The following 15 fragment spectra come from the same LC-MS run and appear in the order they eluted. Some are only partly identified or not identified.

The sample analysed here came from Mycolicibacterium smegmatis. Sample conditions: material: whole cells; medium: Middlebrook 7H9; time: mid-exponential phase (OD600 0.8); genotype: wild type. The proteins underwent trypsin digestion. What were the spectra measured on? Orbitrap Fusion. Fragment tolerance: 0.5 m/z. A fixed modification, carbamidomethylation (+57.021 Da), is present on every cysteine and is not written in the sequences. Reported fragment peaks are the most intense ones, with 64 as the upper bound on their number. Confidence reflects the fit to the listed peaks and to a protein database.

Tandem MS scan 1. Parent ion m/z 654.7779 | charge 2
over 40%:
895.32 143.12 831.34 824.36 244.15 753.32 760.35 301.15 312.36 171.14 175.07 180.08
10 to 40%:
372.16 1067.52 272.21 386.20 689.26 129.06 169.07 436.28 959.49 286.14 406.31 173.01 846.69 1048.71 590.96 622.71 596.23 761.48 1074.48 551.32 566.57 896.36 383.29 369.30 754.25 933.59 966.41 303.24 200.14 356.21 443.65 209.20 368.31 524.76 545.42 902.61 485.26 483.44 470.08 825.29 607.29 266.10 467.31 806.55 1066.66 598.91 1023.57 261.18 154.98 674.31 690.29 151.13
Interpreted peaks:
  143.12 a2
  171.14 b2
  175.07 y1
  286.14 b3
  386.20 a5
  436.28 y3
  467.31 b6-18
  485.26 b6
  551.32 y4
  753.32 y6
  754.25 y6 iso1
  824.36 y7
  825.29 y7 iso1
  895.32 y8
  896.36 y8 iso1
  966.41 y9
  1023.57 y10
Best hit: GLDGAAASDDM[+15.9949]NR [almost certain]
Modified residues: oxidation on M11; Molecular formula: C49H81N17O23S; Backbone bonds with an ion: 9 of 12; Source protein: Cobaltochelatase, CobN subunit (cobN, A0QZ17); Neutral mass: 1307.541 Da

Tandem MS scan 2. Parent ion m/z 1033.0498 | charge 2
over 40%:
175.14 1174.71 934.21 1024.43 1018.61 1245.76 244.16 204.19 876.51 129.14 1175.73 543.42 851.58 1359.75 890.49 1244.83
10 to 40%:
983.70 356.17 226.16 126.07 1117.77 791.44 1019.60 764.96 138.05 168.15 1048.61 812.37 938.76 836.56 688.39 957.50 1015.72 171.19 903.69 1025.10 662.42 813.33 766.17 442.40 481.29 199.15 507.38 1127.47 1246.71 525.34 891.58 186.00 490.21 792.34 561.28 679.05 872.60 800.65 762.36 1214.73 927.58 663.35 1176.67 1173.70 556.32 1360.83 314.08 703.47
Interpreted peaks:
  171.19 a2
  175.14 y1
  199.15 b2
  314.08 b3
  442.40 b4
  490.21 y4
  525.34 b5-18
  543.42 b5
  561.28 y5
  662.42 y6
  688.39 b6-18
  791.44 y7
  792.34 y7 iso1
  872.60 y8-18
  876.51 y16^2
  890.49 y8
  934.21 y17^2
  983.70 y18^2
  1018.61 y9
  1019.60 y9 iso1
  1024.43 precursor-18^2
  1117.77 y10
  1174.71 y11
  1245.76 y12
  1246.71 y12 iso1
  1359.75 y13
  1360.83 y13 iso1
Best hit: VVDKTYNAGVKVETATVDR [almost certain]
Modified residues: none; Molecular formula: C89H149N25O31; Backbone bonds with an ion: 16 of 18; Source protein: Elongation factor P (efp, A0QWR4); Neutral mass: 2064.085 Da

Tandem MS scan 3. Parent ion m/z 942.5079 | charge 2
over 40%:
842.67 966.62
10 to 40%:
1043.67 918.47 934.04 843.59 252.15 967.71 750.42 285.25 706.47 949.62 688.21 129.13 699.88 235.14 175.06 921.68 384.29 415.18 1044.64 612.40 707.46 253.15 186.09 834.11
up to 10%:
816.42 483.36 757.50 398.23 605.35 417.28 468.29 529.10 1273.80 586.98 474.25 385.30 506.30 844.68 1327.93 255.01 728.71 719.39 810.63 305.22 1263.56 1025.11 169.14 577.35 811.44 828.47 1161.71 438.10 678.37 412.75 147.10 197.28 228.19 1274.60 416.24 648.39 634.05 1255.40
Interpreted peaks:
  175.06 y1
  384.29 y4-18
  468.29 b5
  577.35 a6
  605.35 b6
  612.40 y6
  678.37 a7
  699.88 y13-18^2
  706.47 b7
  707.46 b7 iso1
  750.42 y7-18
  842.67 y16^2
  918.47 b9
  949.62 y9-17
  966.62 y9
  967.71 y9 iso1
  1161.71 y11-17
Best hit: AEPVAHTPDPTRPLAGVR [highly likely]
Modified residues: none; Molecular formula: C82H134N26O25; Backbone bonds with an ion: 7 of 17; Source protein: L-carnitine dehydratase/bile acid-inducible protein F (MSMEG_2468, A0QV70); Neutral mass: 1883.001 Da

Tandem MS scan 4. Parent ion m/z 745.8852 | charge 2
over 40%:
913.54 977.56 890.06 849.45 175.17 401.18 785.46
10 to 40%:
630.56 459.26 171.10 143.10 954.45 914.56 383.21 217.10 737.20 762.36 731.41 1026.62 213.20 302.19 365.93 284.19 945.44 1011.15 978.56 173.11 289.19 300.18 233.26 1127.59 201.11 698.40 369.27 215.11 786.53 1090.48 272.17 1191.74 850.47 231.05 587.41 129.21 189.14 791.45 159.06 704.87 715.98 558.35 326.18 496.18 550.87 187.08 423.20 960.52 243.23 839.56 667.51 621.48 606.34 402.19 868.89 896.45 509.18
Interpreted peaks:
  143.10 a2
  171.10 b2
  175.17 y1
  272.17 a3 or y2-17
  289.19 y2
  300.18 b3
  383.21 b4-18
  401.18 b4
  402.19 y3
  459.26 y4
  496.18 b5-18
  558.35 y5
  762.36 y7
  849.45 y8
  850.47 y8 iso1
  977.56 y9
  978.56 y9 iso1
  1090.48 y10
  1191.74 y11
Best hit: VAETIQSGM[+15.9949]VGINR [almost certain]
Modified residues: oxidation on M9; Molecular formula: C61H107N19O22S; Backbone bonds with an ion: 11 of 13; Source protein: Succinate semialdehyde dehydrogenase (MSMEI_5386, I7G7Z8); Neutral mass: 1489.756 Da

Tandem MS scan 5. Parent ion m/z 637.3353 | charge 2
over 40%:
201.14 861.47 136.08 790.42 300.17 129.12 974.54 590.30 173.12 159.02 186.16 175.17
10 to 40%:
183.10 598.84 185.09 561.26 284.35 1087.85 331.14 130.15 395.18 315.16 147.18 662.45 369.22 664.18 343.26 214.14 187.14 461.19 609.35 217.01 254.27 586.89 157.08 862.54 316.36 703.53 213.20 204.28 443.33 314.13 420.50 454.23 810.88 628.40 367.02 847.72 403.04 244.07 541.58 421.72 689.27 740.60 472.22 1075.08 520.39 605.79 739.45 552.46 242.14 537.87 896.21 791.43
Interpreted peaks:
  129.12 y1-18
  147.18 y1
  173.12 a2
  183.10 b2-18
  186.16 y2-18
  201.14 b2
  204.28 y2
  300.17 b3
  314.13 y3-18
  315.16 y3-17
  395.18 b4-18
  461.19 y4
  590.30 y5
  628.40 precursor-18^2
  703.53 y6
  790.42 y7
  791.43 y7 iso1
  861.47 y8
  862.54 y8 iso1
  974.54 y9
Best hit: EAVLASIEEQGK [almost certain]
Modified residues: none; Molecular formula: C54H92N14O21; Backbone bonds with an ion: 9 of 11; Neutral mass: 1272.656 Da

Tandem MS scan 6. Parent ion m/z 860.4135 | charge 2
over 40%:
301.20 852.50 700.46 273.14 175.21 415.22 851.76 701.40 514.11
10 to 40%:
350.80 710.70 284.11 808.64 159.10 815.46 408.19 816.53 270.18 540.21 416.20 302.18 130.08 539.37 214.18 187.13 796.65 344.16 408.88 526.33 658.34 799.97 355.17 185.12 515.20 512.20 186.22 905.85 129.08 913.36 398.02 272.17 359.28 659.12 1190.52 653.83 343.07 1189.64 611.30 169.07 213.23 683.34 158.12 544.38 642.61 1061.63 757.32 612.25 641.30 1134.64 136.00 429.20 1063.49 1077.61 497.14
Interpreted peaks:
  158.12 y1-17
  159.10 immonium W
  175.21 y1
  273.14 a2
  284.11 b2-17
  301.20 b2
  350.80 y7^2
  415.22 b3
  514.11 b4
  515.20 b4 iso1
  539.37 y10^2
  700.46 y7
  701.40 y7 iso1
  710.70 y13^2
  815.46 y8
  851.76 precursor-18^2
  1063.49 a9
  1077.61 y10
  1189.64 y11-17
Best hit: NWNVEFDDAGAIGRR [almost certain]
Modified residues: none; Molecular formula: C74H110N24O24; Backbone bonds with an ion: 7 of 14; Source protein: Glycine--tRNA ligase (glyS, A0R0R9); Neutral mass: 1718.812 Da

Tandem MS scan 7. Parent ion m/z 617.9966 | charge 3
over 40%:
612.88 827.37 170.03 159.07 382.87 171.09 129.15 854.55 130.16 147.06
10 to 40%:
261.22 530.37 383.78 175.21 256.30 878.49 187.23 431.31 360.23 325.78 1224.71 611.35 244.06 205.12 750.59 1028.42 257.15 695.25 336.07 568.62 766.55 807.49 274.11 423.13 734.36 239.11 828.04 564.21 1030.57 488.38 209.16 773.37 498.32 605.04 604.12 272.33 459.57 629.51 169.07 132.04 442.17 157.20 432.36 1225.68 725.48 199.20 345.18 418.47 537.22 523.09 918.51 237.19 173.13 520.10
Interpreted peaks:
  129.15 y1-18
  147.06 y1
  159.07 immonium W
  256.30 a2
  261.22 y2
  431.31 y4
  530.37 y5
  564.21 y10^2
  629.51 y6
  725.48 b7
  766.55 y7
  1224.71 y11
  1225.68 y11 iso1
Best hit: WPSSVAPFDVHVVVANK [highly likely]; WSPSVAPFDVHVVVANK [less likely]
Modified residues: none; Molecular formula: C87H130N22O23; Backbone bonds with an ion: 8 of 16; Source protein: Proline--tRNA ligase (proS, A0QVM0); Neutral mass: 1850.968 Da

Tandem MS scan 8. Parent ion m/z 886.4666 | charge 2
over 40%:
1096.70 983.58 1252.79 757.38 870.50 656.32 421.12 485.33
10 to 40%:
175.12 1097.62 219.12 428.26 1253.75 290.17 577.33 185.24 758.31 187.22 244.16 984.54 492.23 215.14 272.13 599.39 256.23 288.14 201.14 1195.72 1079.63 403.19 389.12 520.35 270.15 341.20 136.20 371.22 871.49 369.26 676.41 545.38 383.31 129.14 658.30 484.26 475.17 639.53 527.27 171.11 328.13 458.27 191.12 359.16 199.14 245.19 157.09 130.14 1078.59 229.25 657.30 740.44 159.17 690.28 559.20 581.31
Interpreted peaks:
  129.14 y1-18
  191.12 a2
  201.14 b2-18
  219.12 b2
  244.16 y2
  288.14 b3-18
  403.19 b4-18
  421.12 b4
  428.26 y4
  485.33 y5
  492.23 a5
  520.35 b5
  559.20 b6-18
  577.33 b6
  581.31 y6-18
  599.39 y6
  656.32 y7
  657.30 y7 iso1
  658.30 b7-18
  676.41 b7 or y14^2
  757.38 y8
  758.31 y8 iso1
  870.50 y9
  871.49 y9 iso1
  983.58 y10
  984.54 y10 iso1
  1079.63 y11-17
  1096.70 y11
  1097.62 y11 iso1
  1195.72 y12
  1252.79 y13
  1253.75 y13 iso1
Best hit: MSSDVGVILLTGNGPSPK [almost certain]
Modified residues: none; Molecular formula: C76H130N20O26S; Backbone bonds with an ion: 13 of 17; Source protein: 1,4-dihydroxy-2-naphthoyl-CoA synthase (menB, A0QRD3); Neutral mass: 1770.919 Da

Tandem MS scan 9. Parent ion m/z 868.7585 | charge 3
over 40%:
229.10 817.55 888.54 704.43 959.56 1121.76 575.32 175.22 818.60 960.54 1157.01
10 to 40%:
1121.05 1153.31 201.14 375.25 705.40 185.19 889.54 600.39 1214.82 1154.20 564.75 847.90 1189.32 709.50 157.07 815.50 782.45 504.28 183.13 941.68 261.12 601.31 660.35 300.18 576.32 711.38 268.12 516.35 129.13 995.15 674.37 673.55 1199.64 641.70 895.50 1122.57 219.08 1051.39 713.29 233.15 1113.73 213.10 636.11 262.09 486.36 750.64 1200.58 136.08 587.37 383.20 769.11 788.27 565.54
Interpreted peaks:
  136.08 immonium Y
  175.22 y1
  201.14 a2
  229.10 b2
  300.18 b3
  375.25 y3
  486.36 y4-18
  504.28 y4
  575.32 y5
  576.32 y5 iso1
  704.43 y6
  705.40 y6 iso1
  769.11 y21^3
  815.50 b7
  817.55 y7
  888.54 y8
  889.54 y8 iso1
  895.50 y17^2 or b8-17
  959.56 y9
  960.54 y9 iso1
  1051.39 b20^2
  1153.31 y21^2
Best hit: IDAPYVRPGLDDDAM[+15.9949]AALEAESLR [almost certain]
Modified residues: oxidation on M15; Molecular formula: C111H178N30O40S; Backbone bonds with an ion: 11 of 23; Source protein: L-lysine-epsilon aminotransferase (lat, I7FH82); Neutral mass: 2603.254 Da

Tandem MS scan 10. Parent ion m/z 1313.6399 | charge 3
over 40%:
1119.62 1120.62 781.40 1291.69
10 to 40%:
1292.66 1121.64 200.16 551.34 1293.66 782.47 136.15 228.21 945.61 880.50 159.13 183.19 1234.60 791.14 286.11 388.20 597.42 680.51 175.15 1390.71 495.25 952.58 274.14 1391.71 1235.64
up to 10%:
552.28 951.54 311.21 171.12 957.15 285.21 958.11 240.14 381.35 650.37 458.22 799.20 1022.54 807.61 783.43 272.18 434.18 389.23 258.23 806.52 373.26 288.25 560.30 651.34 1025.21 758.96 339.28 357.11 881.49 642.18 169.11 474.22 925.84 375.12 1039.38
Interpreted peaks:
  136.15 immonium Y
  159.13 immonium W
  175.15 y1
  200.16 a2
  228.21 b2
  274.14 y2
  285.21 b3
  381.35 b4-17
  388.20 y3
  495.25 b5-18
  551.34 y4
  552.28 y4 iso1
  560.30 y10^2
  680.51 y5
  781.40 y6
  782.47 y6 iso1
  880.50 y7
  881.49 y7 iso1
  951.54 y8
  957.15 b20^2
  1022.54 y9
  1119.62 y10
  1120.62 y10 iso1
  1234.60 y11
  1235.64 y11 iso1
  1291.69 y12
  1292.66 y12 iso1
  1390.71 y13
  1391.71 y13 iso1
Best hit: QVGLDTAIAHGM[+15.9949]LTM[+15.9949]GLGGGYVTSWVGDPAAVTEYNVR [highly likely]
Modified residues: oxidation on M12 and oxidation on M15; Molecular formula: C172H268N46O56S2; Backbone bonds with an ion: 16 of 37; Source protein: MaoC family protein (MSMEG_1341, A0QS41); Neutral mass: 3937.898 Da

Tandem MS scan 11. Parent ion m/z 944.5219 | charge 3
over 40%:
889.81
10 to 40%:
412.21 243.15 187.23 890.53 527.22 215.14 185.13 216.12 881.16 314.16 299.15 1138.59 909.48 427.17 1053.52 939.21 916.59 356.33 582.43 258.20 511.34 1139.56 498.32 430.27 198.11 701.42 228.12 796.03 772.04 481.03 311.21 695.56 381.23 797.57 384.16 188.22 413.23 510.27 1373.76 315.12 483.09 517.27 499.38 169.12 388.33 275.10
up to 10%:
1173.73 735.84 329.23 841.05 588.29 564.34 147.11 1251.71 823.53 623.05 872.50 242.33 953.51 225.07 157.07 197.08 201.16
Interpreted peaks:
  147.11 y1
  187.23 a2
  197.08 b2-18
  215.14 b2
  258.20 y2-17
  275.10 y2
  311.21 b3-18
  329.23 b3
  388.33 y3
  412.21 b4-18
  413.23 b4-18 iso1
  430.27 b4
  511.34 b5-18
  517.27 y4
  588.29 y5
  701.42 y6
  797.57 y15^2
  841.05 y16^2
  889.81 y17^2
  909.48 y8
  939.21 y18^2
  1138.59 y11
  1139.56 y11 iso1
  1251.71 y12
Best hit: TLNTVALELVPSNLDLGTAHALAELQK [almost certain]
Modified residues: none; Molecular formula: C125H211N33O41; Backbone bonds with an ion: 16 of 26; Source protein: Methylenetetrahydrofolate reductase (MSMEI_6470, I7GG10); Neutral mass: 2830.544 Da

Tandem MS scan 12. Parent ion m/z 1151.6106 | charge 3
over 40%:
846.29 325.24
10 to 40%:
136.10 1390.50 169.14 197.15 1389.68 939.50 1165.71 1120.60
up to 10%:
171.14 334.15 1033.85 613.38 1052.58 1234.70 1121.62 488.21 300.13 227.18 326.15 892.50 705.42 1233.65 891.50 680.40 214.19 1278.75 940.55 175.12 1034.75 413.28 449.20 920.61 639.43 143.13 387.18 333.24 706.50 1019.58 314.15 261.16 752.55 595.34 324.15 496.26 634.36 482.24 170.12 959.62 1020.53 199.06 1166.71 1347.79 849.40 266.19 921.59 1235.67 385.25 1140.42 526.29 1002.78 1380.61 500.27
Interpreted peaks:
  136.10 immonium Y
  171.14 b2-18
  175.12 y1
  324.15 a3
  333.24 y3
  334.15 b3-18
  449.20 b4
  488.21 b9^2
  634.36 y6
  705.42 y7
  891.50 y8
  1019.58 y9
  1020.53 y9 iso1
  1033.85 y21^2
  1120.60 y10
  1121.62 y10 iso1
  1233.65 y11
  1389.68 y28^2
Best hit: STYPVQPSDTVLVHAGAGGVGLILTQWATSLGTR [highly likely]
Modified residues: none; Molecular formula: C154H246N42O48; Backbone bonds with an ion: 12 of 33; Neutral mass: 3451.810 Da

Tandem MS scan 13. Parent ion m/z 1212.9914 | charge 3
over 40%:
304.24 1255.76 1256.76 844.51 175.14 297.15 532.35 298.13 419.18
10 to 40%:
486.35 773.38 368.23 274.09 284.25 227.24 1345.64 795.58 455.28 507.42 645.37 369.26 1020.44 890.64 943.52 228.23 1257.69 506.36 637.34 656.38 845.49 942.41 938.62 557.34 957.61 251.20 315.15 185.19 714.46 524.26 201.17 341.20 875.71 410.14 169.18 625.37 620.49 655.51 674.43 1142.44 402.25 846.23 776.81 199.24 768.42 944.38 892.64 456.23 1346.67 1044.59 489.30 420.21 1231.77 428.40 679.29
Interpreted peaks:
  175.14 y1
  251.20 b2
  304.24 y2
  402.25 y3-17
  419.18 y3
  532.35 y4
  645.37 y5
  773.38 y6
  844.51 y7 or b8
  943.52 y8
  957.61 b9
  1044.59 y9
  1255.76 b12
  1256.76 b12 iso1
  1345.64 y12
  1346.67 y12 iso1
Best hit: LHPLPQGTLQGIPAQASSLLGLVDDATVAQIIDER [highly likely]
Modified residues: none; Molecular formula: C160H266N44O52; Backbone bonds with an ion: 12 of 34; Source protein: Coproporphyrinogen III oxidase (hemY, I7FCD0); Neutral mass: 3635.952 Da

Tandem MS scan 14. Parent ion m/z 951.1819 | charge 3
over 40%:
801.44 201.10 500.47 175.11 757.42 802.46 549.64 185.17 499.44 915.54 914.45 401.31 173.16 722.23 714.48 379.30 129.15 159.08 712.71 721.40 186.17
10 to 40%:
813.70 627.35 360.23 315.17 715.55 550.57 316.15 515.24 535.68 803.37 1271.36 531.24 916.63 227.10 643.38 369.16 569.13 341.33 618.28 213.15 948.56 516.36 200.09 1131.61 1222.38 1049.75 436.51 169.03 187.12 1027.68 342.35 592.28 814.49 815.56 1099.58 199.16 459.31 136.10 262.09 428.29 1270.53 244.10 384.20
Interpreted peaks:
  173.16 a2
  175.11 y1
  201.10 b2
  384.20 y3-17
  401.31 y3
  515.24 y4
  592.28 b12^2
  643.38 y5
  714.48 y6
  801.44 y7
  802.46 y7 iso1
  914.45 y8
  915.54 b10-18
  916.63 b10-18 iso1
  1027.68 y9
Best hit: AELPPLAGIAHLAGVLDDALLSAQNPER [highly likely]
Modified residues: none; Molecular formula: C126H207N35O40; Backbone bonds with an ion: 10 of 27; Source protein: Polyketide synthase (pks, Q3L885); Neutral mass: 2850.524 Da

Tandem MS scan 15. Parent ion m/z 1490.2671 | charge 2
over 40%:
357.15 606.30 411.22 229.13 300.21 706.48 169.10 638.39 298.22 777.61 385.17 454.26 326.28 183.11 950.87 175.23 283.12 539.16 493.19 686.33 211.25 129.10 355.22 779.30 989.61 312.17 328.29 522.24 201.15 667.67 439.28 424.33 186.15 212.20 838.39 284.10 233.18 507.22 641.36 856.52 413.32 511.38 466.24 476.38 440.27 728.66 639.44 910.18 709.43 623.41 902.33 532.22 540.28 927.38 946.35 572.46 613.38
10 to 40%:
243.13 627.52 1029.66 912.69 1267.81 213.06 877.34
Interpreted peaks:
  183.11 b2-18
  201.15 b2
  355.22 b4-17
  411.22 b5-18
  638.39 b7-18
  706.48 y7
  709.43 b8-18
  777.61 y8
  856.52 b9
  989.61 y10
Best hit: EAGNGQVAELAPGGPDSIVDLLVATGLSNSK [about even]
Neutral mass: 2978.520 Da